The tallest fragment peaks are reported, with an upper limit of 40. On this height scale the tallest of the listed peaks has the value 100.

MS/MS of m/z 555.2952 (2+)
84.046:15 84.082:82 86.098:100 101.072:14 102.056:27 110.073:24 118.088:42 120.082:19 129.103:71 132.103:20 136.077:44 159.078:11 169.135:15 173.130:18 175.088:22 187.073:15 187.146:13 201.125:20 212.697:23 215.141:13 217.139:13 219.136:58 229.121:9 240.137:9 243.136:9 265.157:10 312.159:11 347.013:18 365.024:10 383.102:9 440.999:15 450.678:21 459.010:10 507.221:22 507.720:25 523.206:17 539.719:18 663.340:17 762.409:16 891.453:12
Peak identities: y1 (118.088) | y2 (219.136) | b5 (663.340) | b6 (762.409) | b7 (891.453) | y2-H2O (201.125) | b2-H2O (240.137) | imm. E-H2O (84.046) | imm. K-NH3 (84.082) | imm. L/I (86.098) | imm. E (102.056) | imm. Y (136.077)
First choice: KEIEYVETV [99%]
Chemical formula: C50H80N10O18
Monoisotopic mass: 1108.5652 Da
Cleavages seen: 4 of 8
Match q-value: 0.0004
Species: Homo sapiens
Observed mass: 1108.576 Da
Order not fixed by the main ion series: K1-Y5

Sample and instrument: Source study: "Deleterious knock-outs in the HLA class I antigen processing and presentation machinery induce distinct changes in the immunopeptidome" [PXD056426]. The biological material was derived from Homo sapiens. Recorded for this sample: strain: HAP1; material: cultured cells; extract: HLA class I immunopeptides (W6/32 immunoprecipitation). No enzymatic digestion preceded the measurement of these peptides. Fragmentation: HCD; instrument: Q Exactive HF.